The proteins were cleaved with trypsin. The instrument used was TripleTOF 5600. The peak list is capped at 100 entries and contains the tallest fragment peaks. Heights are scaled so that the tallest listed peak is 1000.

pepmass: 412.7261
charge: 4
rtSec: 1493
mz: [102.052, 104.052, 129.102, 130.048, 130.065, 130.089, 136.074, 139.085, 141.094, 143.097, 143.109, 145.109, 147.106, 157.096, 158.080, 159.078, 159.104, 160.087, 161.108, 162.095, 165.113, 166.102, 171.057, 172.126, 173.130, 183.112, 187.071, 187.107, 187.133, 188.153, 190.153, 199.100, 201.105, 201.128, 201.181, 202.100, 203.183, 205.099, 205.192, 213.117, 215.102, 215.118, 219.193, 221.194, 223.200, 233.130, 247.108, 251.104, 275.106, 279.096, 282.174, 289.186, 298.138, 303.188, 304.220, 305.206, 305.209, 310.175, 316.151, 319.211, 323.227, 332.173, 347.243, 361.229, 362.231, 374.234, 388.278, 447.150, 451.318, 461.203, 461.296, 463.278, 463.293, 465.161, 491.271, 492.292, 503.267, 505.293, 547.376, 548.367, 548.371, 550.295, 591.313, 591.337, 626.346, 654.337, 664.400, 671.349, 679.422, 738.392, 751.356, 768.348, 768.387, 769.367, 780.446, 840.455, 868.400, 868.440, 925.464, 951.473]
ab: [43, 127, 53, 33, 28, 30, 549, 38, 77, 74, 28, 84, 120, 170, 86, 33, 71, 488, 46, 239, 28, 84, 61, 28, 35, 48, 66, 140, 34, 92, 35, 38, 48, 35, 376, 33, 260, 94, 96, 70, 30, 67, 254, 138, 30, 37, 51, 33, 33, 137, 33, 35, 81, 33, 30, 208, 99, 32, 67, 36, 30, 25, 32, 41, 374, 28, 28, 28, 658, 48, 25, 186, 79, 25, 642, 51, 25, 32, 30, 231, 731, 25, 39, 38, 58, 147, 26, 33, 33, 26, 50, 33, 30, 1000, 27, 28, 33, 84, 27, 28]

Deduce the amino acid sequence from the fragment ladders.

Since the precursor at m/z 412.7261 has charge 4+, its neutral mass is 1646.875 Da.

y ladder, read from the C-terminal end, beginning with water plus a proton (19.018):
y1 451.318: +432.300 = K(+304.21)
y2 548.371: +97.053 = P
y3 679.422: +131.051 = M
Last y ion to whole peptide (MH+): 968.46 = an unresolved gap

b-ion series, N-terminus onward, starting at 1.007 (a proton):
b1 362.231: +361.224 = G with the terminal +304.21
b2 491.271: +129.040 = E
b3 654.337: +163.066 = Y
b4 769.367: +115.030 = D
b5 868.440: +99.073 = V

Across the two ladders, b 868.440 to the complement of y 679.422: 101.03 = T

Match: [iTRAQ8plex]-GEYDVTMPK[iTRAQ8plex], calculated mass 1646.880 Da.

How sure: secure
Fragment assignments: 451.32: y1 | 548.37: y2 | 679.42: y3 | 780.45: y4 | 362.23: b1 | 491.27: b2 | 654.34: b3 | 769.37: b4 | 868.44: b5 | 751.36: b4-H2O | 951.47: b6-H2O | 463.28: a2 | 626.35: a3 | 187.11: int(DV-CO) | 215.10: int(DV) | 251.10: int(YD-CO) | 279.10: int(YD) | 298.14: int(DVT-H2O) | 316.15: int(DVT) | 104.05: immonium M | 136.07: immonium Y